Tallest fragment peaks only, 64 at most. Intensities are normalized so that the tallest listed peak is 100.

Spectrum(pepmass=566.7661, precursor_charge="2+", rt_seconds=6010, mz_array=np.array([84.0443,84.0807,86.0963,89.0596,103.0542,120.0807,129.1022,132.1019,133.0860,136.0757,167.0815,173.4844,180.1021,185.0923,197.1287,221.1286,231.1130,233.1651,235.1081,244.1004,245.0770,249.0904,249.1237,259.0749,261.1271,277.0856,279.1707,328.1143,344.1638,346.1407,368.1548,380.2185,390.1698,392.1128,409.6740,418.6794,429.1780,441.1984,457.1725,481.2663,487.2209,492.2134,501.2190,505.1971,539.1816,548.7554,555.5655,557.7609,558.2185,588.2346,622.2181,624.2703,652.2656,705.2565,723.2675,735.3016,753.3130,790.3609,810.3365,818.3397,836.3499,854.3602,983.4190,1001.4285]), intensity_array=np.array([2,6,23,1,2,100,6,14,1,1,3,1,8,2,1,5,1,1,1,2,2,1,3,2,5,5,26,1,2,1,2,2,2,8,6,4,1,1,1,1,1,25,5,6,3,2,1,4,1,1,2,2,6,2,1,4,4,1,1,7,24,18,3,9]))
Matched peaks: 132.1019 y1, 279.1707 y2, 380.2185 y3, 481.2663 y4, 261.1271 b2, 390.1698 b3, 505.1971 b4, 652.2656 b5, 753.3130 b6, 854.3602 b7, 1001.4285 b8, 197.1287 b2-CH4SO, 441.1984 b4-CH4SO, 735.3016 b6-H2O, 790.3609 b7-CH4SO, 836.3499 b7-H2O, 983.4190 b8-H2O, 624.2703 a5, 557.7609 parent-H2O 2+, 221.1286 FT-CO internal, 231.1130 FT-H2O internal, 245.0770 ED internal, 249.0904 M(ox)E-CO internal, 249.1237 FT internal, 259.0749 M(ox)E-H2O internal, 277.0856 M(ox)E internal, 392.1128 M(ox)ED internal, 539.1816 M(ox)EDF internal, 84.0443 immonium E-H2O, 86.0963 immonium L/I, 120.0807 immonium F
Rank 1: IM(ox)EDFTTFL [99%]
PTMs: oxidation on M2
Elemental formula: C52H77N9O17S
Calculated monoisotopic mass: 1131.5158 Da
Precursor error: +1.6 ppm
Share of listed intensity explained: 74%
Bonds covered: 7 of 8
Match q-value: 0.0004
Neutral mass: 1131.518 Da
Order not fixed by the main ion series: I1-M2

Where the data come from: Organism(s): Homo sapiens. Sample details: run type: fraction series; strain: SK-N-MC expressing HLA-A*02:01; material: cells; health: Ewing sarcoma; treatment: interferon gamma; dose: 100 IU/mL; time: 24 h; extract: HLA class I peptides (bb7.2 immunoprecipitation); fraction: 7. Proteolytic digestion was not part of the sample preparation. Setup: Orbitrap Fusion, HCD.